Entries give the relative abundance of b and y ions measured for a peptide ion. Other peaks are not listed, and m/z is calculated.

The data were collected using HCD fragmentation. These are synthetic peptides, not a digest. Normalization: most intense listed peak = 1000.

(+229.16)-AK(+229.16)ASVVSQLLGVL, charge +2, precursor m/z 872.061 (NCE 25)
* 231.170 -> 10 y2
* 401.276 -> 20 y4
* 507.839 -> 30 b6++
* 514.360 -> 10 y5
* 551.355 -> 10 b7++
* 615.385 -> 200 b8++
* 671.927 -> 630 b9++
* 728.469 -> 740 b10++
* 729.451 -> 10 y7
* 756.979 -> 1000 b11++
* 806.514 -> 850 b12++
* 915.603 -> 10 b5
* 1014.671 -> 30 b6
* 1229.762 -> 20 b8
* 1342.846 -> 20 b9

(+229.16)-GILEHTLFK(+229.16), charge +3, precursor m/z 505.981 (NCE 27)
* 369.242 -> 20 y4++
* 376.276 -> 230 y1
* 390.234 -> 740 b5++
* 400.276 -> 20 b2
* 437.771 -> 140 y5++
* 440.758 -> 1000 b6++
* 497.300 -> 290 b7++
* 513.360 -> 70 b3
* 523.344 -> 980 y2
* 570.834 -> 80 b8++
* 636.428 -> 550 y3
* 642.402 -> 460 b4
* 737.476 -> 350 y4
* 779.461 -> 80 b5

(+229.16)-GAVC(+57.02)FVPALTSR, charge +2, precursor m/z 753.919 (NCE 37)
* 175.119 -> 640 y1
* 262.151 -> 140 y2
* 287.192 -> 360 b1
* 358.229 -> 750 b2
* 363.199 -> 120 y3
* 457.297 -> 510 b3
* 476.283 -> 70 y4
* 547.320 -> 30 y5
* 617.328 -> 670 b4
* 644.373 -> 620 y6
* 743.441 -> 170 y7
* 764.396 -> 1000 b5
* 863.465 -> 870 b6
* 890.509 -> 180 y8
* 1031.555 -> 140 b8
* 1050.540 -> 290 y9
* 1144.639 -> 40 b9
* 1149.609 -> 130 y10
* 1220.646 -> 80 y11
* 1332.718 -> 70 b11

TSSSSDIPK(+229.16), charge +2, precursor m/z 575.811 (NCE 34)
* 189.087 -> 50 b2
* 276.119 -> 10 b3
* 363.151 -> 10 b4
* 376.276 -> 70 y1
* 473.328 -> 1000 y2
* 565.210 -> 50 b6
* 586.413 -> 90 y3
* 678.294 -> 20 b7
* 701.440 -> 60 y4
* 788.472 -> 80 y5
* 875.504 -> 40 y6
* 962.536 -> 20 y7

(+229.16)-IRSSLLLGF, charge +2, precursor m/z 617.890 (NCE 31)
* 166.086 -> 210 y1
* 223.108 -> 250 y2
* 336.192 -> 70 y3
* 337.213 -> 20 b4++
* 343.254 -> 20 b1
* 393.755 -> 100 b5++
* 450.297 -> 530 b6++
* 506.839 -> 1000 b7++
* 535.350 -> 630 b8++
* 673.419 -> 20 b4
* 786.503 -> 130 b5
* 892.525 -> 40 y8
* 899.588 -> 540 b6
* 1012.672 -> 270 b7
* 1069.693 -> 120 b8

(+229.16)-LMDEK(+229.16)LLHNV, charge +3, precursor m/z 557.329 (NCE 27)
* 232.129 -> 140 y2
* 343.254 -> 10 b1
* 369.188 -> 240 y3
* 476.811 -> 10 y6++
* 482.272 -> 30 y4
* 538.315 -> 180 b5++
* 541.332 -> 110 y7++
* 589.322 -> 90 b3
* 594.857 -> 340 b6++
* 595.356 -> 150 y5
* 651.399 -> 1000 b7++
* 718.364 -> 20 b4
* 719.928 -> 390 b8++

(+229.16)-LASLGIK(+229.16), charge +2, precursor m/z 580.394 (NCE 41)
* 343.254 -> 900 b1
* 376.276 -> 1000 y1
* 414.291 -> 660 b2
* 489.360 -> 260 y2
* 501.323 -> 830 b3
* 546.381 -> 860 y3
* 614.407 -> 360 b4
* 659.465 -> 300 y4
* 671.429 -> 770 b5
* 746.497 -> 450 y5
* 784.513 -> 240 b6
* 817.534 -> 600 y6

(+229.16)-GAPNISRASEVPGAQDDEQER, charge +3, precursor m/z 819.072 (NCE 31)
* 175.119 -> 460 y1
* 287.192 -> 80 b1
* 304.162 -> 30 y2
* 358.229 -> 270 b2
* 432.220 -> 220 y3
* 463.274 -> 240 b7++
* 498.793 -> 50 b8++
* 542.309 -> 50 b9++
* 561.263 -> 820 y4
* 569.324 -> 80 b4
* 572.747 -> 410 y10++
* 606.830 -> 810 b10++
* 622.281 -> 30 y11++
* 656.365 -> 920 b11++
* 676.290 -> 640 y5
* 682.409 -> 120 b5
* 704.891 -> 50 b12++
* 730.318 -> 10 y13++
* 733.402 -> 100 b13++
* 768.920 -> 150 b14++
* 769.441 -> 160 b6
* 791.317 -> 70 y6
* 832.950 -> 140 b15++
* 887.404 -> 30 y16++
* 890.463 -> 820 b16++
* 919.375 -> 50 y7
* 943.946 -> 30 y17++
* 947.976 -> 1000 b17++
* 990.412 -> 40 y8
* 1000.967 -> 20 y18++
* 1012.498 -> 270 b18++
* 1047.434 -> 110 y9
* 1049.493 -> 340 y19++
* 1076.527 -> 130 b19++
* 1085.012 -> 60 y20++
* 1141.048 -> 400 b20++
* 1144.487 -> 730 y10
* 1212.653 -> 60 b10
* 1243.555 -> 210 y11
* 1311.722 -> 140 b11
* 1372.598 -> 20 y12
* 1459.630 -> 50 y13
* 1530.667 -> 80 y14

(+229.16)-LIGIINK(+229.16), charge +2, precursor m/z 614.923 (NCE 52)
* 343.254 -> 1000 b1
* 376.276 -> 190 y1
* 456.338 -> 280 b2
* 490.319 -> 200 y2
* 513.360 -> 670 b3
* 603.403 -> 100 y3
* 626.444 -> 90 b4
* 716.487 -> 10 y4
* 773.508 -> 30 y5
* 886.592 -> 20 y6

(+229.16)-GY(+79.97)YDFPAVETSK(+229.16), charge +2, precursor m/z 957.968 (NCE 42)
* 287.192 -> 260 b1
* 376.276 -> 280 y1
* 463.308 -> 220 y2
* 530.221 -> 220 b2
* 564.355 -> 260 y3
* 693.285 -> 80 b3
* 693.398 -> 190 y4
* 792.466 -> 90 y5
* 808.312 -> 1000 b4
* 863.504 -> 40 y6
* 955.380 -> 230 b5
* 960.556 -> 210 y7
* 1052.433 -> 40 b6
* 1107.625 -> 100 y8
* 1123.470 -> 90 b7
* 1222.538 -> 30 b8